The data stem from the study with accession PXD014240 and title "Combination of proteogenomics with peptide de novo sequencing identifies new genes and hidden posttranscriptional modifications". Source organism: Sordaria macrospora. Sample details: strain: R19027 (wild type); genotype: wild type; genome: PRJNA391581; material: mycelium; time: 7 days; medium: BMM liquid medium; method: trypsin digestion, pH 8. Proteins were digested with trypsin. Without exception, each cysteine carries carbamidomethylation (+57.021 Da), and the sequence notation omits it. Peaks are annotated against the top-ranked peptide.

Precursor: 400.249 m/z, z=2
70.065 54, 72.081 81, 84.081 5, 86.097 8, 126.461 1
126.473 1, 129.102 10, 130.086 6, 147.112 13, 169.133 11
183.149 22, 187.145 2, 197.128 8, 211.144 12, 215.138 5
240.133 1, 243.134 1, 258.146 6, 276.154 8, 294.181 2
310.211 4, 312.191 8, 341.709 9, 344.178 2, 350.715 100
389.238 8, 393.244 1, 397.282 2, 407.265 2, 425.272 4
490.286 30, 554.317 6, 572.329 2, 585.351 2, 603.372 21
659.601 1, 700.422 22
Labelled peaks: y1 at 147.112 | y2 at 276.154 | y3 at 389.238 | y4 at 490.286 | y5 at 603.372 | y6 at 700.422 | y6++ at 350.715 | b2 at 197.128 | b3 at 310.211 | y1-H2O at 129.102 | y1-NH3 at 130.086 | y2-H2O at 258.146 | y6-H2O++ at 341.709 | b4-H2O at 393.244 | a2 at 169.133 | int. PL-CO at 183.149 | int. LT-CO at 187.145 | int. PL at 211.144 | int. LT at 215.138 | int. LE at 243.134 | int. PLT-H2O at 294.181 | int. PLT at 312.191 | int. TLE at 344.178 | int. PLTL at 425.272 | int. PLTLE at 554.317 | P immonium at 70.065 | V immonium at 72.081 | K-NH3 immonium at 84.081 | L/I immonium at 86.097
Proposed peptides:
  VPLTLEK (99%)
Modified residues: none | Cleavages seen: 6 of 6 | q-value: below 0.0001 | From protein: xanthine dehydrogenase (SMACR_04084, A0A8S8ZLZ7) | Position in protein: 443-449 | Taxon: Sordaria macrospora | Neutral mass: 798.483 Da | Residues whose order the peaks leave open: none